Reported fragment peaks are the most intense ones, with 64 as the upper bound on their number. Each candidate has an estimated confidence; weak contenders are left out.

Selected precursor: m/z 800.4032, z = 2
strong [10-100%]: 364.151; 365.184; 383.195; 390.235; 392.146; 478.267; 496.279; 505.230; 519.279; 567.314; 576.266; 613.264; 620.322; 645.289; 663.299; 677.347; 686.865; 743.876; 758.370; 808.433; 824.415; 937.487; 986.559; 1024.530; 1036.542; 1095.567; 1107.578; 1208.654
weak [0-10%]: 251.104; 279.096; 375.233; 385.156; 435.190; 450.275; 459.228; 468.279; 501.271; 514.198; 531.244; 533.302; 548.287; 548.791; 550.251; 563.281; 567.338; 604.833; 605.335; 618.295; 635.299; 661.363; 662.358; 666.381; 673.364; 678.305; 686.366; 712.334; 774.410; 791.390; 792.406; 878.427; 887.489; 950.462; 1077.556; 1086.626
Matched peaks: 390.24 = y3 +KDK, 519.28 = y4 +E, 620.32 = y5 +T, 677.35 = y6 +G, 824.42 = y7 +F, 1024.53 = y9 +SI, 1095.57 = y10 +A, 548.29 = y10^2, 1208.65 = y11 +L, 604.83 = y11^2, 686.37 = y12^2 +Y, 743.88 = y13^2 +D, 392.15 = b3 +[Acetyl]-ADY, 505.23 = b4 +L, 576.27 = b5 +A, 663.30 = b6 +S, 501.27 = y4-H2O, 1077.56 = y10-H2O, 645.29 = b6-H2O, 758.37 = b7-H2O, 364.15 = a3, 635.30 = a6, 791.39 = prec-H2O^2, 251.10 = int DY-CO, 279.10 = int DY, 435.19 = int FGTE, 548.79 = y10^2 iso1, 605.34 = y11^2 iso1
Peptide: [Acetyl]-ADYLASIFGTEKDK
Estimated confidence: firm, 99%
Other possibilities: -
Theoretical neutral mass: 1598.7828 Da; Cleavages seen: 11 of 13; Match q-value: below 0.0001; Observed mass: 1598.792 Da; Order not shown by the fragments: K12-K14

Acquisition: The sample was prepared from Adineta vaga. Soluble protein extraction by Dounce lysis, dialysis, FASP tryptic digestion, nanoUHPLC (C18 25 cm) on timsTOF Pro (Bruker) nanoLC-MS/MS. Sample conditions: material: whole animal soluble protein extract. Cleaved with trypsin. Acquisition instrument: timsTOF Pro.